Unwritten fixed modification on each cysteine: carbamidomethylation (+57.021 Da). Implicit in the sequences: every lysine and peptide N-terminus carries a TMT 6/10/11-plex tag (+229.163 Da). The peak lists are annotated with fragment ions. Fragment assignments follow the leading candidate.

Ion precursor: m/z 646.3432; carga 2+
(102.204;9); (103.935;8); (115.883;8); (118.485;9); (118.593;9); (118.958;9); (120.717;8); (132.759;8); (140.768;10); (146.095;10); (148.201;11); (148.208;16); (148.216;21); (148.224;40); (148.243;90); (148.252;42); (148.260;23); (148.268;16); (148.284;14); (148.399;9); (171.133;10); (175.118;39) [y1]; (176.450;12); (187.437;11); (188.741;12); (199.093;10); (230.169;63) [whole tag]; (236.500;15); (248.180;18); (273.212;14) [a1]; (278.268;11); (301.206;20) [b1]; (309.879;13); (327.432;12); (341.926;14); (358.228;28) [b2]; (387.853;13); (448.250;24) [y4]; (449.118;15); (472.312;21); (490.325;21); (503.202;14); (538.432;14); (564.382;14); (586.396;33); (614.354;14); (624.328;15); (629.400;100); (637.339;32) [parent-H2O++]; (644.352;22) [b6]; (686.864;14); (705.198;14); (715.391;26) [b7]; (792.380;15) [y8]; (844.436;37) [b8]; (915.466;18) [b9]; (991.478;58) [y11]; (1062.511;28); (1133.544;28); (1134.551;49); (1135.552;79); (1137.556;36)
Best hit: AGAAGSAEATTR, almost certain, 99%
Chemical formula: C49[13C]4H91N16[15N]O20; Calculated monoisotopic mass: 1290.6731 Da; Precursor error: -1.0 ppm; Bond coverage: 8 of 11; Organism: Felis catus; Order taken from the database: G5-S6

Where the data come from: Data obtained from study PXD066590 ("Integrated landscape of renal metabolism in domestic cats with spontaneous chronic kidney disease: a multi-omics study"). Sampled organism(s): Felis catus. Proteolytic enzyme: trypsin. Data were collected on Orbitrap Fusion Lumos.